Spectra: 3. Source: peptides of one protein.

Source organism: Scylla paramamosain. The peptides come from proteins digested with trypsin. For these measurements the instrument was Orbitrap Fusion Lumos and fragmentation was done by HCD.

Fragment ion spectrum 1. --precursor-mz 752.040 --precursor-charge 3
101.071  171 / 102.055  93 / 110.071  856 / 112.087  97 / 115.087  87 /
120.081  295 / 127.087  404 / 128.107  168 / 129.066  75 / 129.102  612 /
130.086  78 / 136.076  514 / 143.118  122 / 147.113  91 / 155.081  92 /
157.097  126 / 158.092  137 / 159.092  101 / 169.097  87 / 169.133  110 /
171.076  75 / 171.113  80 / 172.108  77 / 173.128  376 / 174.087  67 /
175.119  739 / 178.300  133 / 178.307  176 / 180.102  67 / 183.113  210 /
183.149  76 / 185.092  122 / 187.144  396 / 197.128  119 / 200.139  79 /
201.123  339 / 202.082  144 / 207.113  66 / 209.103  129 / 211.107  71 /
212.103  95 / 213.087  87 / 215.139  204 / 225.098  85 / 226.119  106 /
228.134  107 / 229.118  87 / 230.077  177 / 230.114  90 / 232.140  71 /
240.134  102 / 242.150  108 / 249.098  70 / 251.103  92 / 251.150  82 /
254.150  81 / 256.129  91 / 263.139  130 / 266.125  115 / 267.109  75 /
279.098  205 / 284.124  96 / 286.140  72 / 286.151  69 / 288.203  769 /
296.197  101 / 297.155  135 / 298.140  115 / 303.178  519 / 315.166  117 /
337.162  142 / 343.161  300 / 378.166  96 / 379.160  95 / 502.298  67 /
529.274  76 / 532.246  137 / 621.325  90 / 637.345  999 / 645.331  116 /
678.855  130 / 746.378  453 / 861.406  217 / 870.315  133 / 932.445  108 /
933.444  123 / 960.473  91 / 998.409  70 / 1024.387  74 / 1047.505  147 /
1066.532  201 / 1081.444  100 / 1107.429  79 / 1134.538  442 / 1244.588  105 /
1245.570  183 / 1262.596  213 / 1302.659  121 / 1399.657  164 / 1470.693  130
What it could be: {"VTINDIQAHQSSVDTLNDAGR": 0.98}
Labelled peaks: 110.071 [imm(H)], 175.119 [y1], 303.178 [y3], 746.378 [y7], 1134.538 [y11], 173.128 [a2], 201.123 [b2], 343.161 [internal IND], 861.406 [y8], 1262.596 [y12], 183.113 [b2-H2O], 1245.570 [y12-NH3], 101.071 [imm(Q)], 1399.657 [y13], 1047.505 [y10], 337.162 [internal QAH], 532.246 [y5], 158.092 [y1-NH3], 1470.693 [y14], 645.331 [y6], 1244.588 [y12-H2O], 296.197 [b3-H2O], 112.087 [imm(R-NH3)], 960.473 [y9], 232.140 [y2], 286.151 [y3-NH3]

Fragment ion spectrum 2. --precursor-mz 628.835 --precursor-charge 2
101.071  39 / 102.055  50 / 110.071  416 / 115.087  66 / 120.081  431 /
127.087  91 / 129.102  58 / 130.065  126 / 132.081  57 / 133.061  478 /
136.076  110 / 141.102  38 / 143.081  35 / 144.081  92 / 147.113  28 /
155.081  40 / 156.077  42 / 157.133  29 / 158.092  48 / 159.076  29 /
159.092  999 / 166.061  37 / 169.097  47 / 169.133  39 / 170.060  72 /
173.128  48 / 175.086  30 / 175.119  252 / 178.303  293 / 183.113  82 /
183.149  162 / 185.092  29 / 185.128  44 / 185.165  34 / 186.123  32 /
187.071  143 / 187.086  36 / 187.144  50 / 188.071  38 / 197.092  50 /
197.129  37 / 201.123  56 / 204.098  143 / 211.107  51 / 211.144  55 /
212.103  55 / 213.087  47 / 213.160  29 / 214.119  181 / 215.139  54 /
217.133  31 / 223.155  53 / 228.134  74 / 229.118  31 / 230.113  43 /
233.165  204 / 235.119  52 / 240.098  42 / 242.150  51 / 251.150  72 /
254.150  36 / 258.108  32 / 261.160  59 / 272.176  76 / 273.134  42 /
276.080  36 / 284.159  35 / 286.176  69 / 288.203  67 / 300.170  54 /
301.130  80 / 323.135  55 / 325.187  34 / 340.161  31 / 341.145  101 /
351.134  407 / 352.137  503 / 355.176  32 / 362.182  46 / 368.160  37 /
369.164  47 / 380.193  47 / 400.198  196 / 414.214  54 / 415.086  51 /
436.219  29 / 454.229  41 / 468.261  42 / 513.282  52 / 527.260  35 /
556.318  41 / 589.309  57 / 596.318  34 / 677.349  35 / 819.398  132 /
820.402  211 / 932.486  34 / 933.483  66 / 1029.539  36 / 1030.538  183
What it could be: {"LNPITEWLDR": 0.95}
Labelled peaks: 159.092 [imm(W)], 175.119 [y1], 819.398 [y6], 228.134 [b2], 589.309 [y4], 211.107 [b2-NH3], 102.055 [imm(E)], 158.092 [y1-NH3], 1029.539 [y8], 325.187 [b3], 932.486 [y7]

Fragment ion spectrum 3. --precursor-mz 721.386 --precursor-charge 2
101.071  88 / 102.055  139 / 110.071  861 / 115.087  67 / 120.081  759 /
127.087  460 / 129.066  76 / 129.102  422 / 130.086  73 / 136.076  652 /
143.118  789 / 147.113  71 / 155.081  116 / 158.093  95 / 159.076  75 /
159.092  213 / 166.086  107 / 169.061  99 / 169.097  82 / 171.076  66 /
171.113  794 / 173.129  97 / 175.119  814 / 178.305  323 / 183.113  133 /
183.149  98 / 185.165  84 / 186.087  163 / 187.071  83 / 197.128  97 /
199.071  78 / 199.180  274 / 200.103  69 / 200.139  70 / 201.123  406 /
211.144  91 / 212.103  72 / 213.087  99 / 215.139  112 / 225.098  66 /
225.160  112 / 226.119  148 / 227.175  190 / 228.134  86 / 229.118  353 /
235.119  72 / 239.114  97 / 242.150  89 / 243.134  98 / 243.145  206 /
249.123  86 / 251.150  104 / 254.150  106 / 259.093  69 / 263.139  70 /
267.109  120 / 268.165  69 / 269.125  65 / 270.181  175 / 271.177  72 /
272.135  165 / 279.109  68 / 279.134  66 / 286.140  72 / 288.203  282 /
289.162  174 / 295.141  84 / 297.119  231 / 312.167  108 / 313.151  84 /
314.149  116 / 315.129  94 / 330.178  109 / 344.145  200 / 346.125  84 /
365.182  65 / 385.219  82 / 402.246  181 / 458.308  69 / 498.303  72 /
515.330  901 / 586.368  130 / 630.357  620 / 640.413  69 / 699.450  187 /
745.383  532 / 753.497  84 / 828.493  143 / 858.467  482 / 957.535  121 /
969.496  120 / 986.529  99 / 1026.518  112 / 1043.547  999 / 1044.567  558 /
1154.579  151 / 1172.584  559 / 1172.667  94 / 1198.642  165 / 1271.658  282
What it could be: {"AVVEGQLDDLLNR": 0.99}
Labelled peaks: 1043.547 [y9], 515.330 [y4], 175.119 [y1], 171.113 [b2], 143.118 [a2], 630.357 [y5], 1172.584 [y10], 745.383 [y6], 858.467 [y7], 1271.658 [y11], 297.119 [internal EGQ-H2O], 344.145 [internal LDD], 402.246 [y3], 270.181 [b3], 289.162 [y2], 272.135 [y2-NH3], 1154.579 [y10-H2O], 102.055 [imm(E)], 969.496 [y8-NH3], 1026.518 [y9-NH3], 986.529 [y8], 158.093 [y1-NH3], 315.129 [internal EGQ], 101.071 [imm(Q)], 385.219 [y3-NH3], 286.140 [internal VEG], 498.303 [y4-NH3]

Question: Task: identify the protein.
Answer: Dystonin (O3P69_016548, A0AAW0SHI8).